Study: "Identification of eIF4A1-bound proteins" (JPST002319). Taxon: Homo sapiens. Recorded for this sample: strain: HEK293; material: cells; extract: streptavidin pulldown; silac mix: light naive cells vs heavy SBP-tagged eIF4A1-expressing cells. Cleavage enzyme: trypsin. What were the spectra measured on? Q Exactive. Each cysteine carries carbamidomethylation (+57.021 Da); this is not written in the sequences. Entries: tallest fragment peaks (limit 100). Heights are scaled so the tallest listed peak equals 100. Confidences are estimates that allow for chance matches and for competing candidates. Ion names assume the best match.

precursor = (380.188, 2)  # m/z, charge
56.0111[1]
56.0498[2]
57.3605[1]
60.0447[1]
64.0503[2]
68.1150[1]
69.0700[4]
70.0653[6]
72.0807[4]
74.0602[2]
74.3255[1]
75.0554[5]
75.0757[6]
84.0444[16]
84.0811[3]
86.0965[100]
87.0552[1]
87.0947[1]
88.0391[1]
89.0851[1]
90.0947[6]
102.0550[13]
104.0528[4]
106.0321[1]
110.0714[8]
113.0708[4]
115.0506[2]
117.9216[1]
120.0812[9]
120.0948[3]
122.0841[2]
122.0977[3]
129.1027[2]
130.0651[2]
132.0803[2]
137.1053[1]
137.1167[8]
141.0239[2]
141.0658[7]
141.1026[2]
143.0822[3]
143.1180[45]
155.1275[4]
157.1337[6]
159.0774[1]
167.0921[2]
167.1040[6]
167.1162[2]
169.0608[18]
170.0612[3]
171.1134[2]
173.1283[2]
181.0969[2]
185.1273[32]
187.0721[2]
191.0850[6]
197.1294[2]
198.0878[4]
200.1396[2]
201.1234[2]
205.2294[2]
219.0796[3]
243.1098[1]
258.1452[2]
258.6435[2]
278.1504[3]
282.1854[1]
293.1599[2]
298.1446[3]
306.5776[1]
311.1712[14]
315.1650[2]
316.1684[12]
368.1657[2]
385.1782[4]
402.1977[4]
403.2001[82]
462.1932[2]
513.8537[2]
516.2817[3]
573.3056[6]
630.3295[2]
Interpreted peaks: y(1) 185.1273; y(2) 316.1684; y(3) 403.2001; y(4) 516.2817; y(4)^2+ 258.6435; y(5) 573.3056; y(6) 630.3295; b(2) 187.0721; y(1)-H2O 167.1162; y(5)-H2O^2+ 278.1504; b(2)-H2O 169.0608; a(1) 102.0550; a(2) 159.0774; internal-GG-CO 87.0552; internal-GG 115.0506; internal-GI-CO 143.1180; internal-GI 171.1134; internal-IS-CO 173.1283; internal-SM-CO 191.0850; internal-IS 201.1234; internal-SM 219.0796; internal-GIS 258.1452; internal-GGIS 315.1650; immonium S 60.0447; immonium E-H2O 84.0444; immonium L/I 86.0965; immonium M 104.0528
Sequence: EGGISMR[Label:13C(6)15N(4)]
Confidence in the match: 99%
Modifications: a heavy SILAC label on R7; Elemental formula: C23[13C]6H52N6[15N]4O11S; Matched intensity: 68%; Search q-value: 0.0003; From protein: Eukaryotic translation initiation factor 4 gamma 3 (EIF4G3, O43432); Protein positions: 1330-1336; Protein's organism: Homo sapiens; Precursor neutral mass: 758.361 Da; Stretches of unproven order: none